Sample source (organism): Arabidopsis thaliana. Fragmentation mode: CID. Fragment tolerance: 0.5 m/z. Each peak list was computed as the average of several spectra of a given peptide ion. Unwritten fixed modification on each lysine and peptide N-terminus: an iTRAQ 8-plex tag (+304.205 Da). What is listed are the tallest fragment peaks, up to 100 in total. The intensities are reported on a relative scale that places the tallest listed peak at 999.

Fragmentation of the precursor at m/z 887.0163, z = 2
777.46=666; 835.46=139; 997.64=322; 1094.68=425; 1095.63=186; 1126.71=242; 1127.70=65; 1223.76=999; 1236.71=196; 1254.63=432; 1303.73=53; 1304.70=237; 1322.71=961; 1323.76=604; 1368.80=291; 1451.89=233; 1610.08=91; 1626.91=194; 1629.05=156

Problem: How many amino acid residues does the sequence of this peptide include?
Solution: Number of residues: 10.

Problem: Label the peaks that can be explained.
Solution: 1223.76 = b8; 1322.71 = b9; 777.46 = b4; 1323.76 = b9 13C; 1254.63 = y8; 1094.68 = b7; 1304.70 = b9-H2O; 1236.71 = y8-H2O; 1095.63 = b7 13C

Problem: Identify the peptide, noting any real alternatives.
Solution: TIEEGIFEVK 98%

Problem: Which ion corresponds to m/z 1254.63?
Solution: It is y8 at m/z 1254.63: the last 8 residues (EEGIFEVK), charge 1+.